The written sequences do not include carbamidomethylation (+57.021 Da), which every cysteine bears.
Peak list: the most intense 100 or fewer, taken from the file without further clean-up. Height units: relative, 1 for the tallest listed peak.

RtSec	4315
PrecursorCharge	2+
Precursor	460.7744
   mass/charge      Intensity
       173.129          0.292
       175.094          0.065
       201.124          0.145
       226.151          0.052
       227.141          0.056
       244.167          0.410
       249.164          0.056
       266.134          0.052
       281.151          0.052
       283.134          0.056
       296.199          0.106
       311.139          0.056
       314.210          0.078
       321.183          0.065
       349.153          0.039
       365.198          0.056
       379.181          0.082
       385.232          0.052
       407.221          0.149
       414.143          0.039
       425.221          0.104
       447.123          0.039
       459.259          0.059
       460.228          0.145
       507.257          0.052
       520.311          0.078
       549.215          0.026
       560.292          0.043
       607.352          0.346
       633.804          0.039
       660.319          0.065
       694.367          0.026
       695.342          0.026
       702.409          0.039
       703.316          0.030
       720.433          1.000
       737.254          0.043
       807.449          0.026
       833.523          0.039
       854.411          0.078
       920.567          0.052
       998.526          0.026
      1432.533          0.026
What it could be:
  SLLSLYPK: 99%
Modified residues: none
Mass error: -3.9 ppm
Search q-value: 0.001
Order not shown by the fragments: L5-Y6, P7-K8
Peak assignments:
173.129,a(2)
201.124,b(2)
227.141,y(2)-NH3
244.167,y(2)
296.199,b(3)-H2O
314.210,b(3)
520.311,y(4)
607.352,y(5)
702.409,y(6)-H2O
720.433,y(6)
833.523,y(7)

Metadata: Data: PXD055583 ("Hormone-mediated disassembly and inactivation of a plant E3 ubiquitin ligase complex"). Species: Arabidopsis thaliana. The peptides come from proteins digested with trypsin. The experiment used TripleTOF 5600 as its mass spectrometer.